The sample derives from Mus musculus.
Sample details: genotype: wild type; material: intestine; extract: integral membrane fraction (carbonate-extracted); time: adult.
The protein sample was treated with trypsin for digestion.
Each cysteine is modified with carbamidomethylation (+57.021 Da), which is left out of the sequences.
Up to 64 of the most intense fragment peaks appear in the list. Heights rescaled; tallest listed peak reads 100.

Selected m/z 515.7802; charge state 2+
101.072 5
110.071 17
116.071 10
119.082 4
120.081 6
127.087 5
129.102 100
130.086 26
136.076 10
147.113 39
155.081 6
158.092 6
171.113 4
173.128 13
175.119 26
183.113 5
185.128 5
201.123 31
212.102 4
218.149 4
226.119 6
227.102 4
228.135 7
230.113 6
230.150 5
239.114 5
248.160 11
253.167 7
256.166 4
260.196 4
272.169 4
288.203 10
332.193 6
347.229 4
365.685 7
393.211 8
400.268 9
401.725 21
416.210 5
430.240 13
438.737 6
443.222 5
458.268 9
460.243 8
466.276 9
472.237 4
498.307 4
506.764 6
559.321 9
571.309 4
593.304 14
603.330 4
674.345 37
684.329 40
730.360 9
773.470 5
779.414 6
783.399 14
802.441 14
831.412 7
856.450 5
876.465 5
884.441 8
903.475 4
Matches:
- DLKDVQNAK - almost certain, 99%
Formula: C43H75N13O16 | Calculated monoisotopic mass: 1029.5455 Da | Precursor error: +0.4 ppm | Explained intensity: 47% | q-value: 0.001 | Specificity: one end was not made by the enzyme
Interpreted peaks: y1-H2O at 129.102, y1 at 147.113, y6 at 674.345, a2 at 201.123, y1-NH3 at 130.086, y7^2+ at 401.725, y7 at 802.441, y8^2+ at 458.268, y5 at 559.321, b8 at 884.441, y7-NH3^2+ at 393.211, y3 at 332.193, Q immonium at 101.072, y4-NH3 at 443.222, a8 at 856.450, y2 at 218.149, b4 at 472.237, b5 at 571.309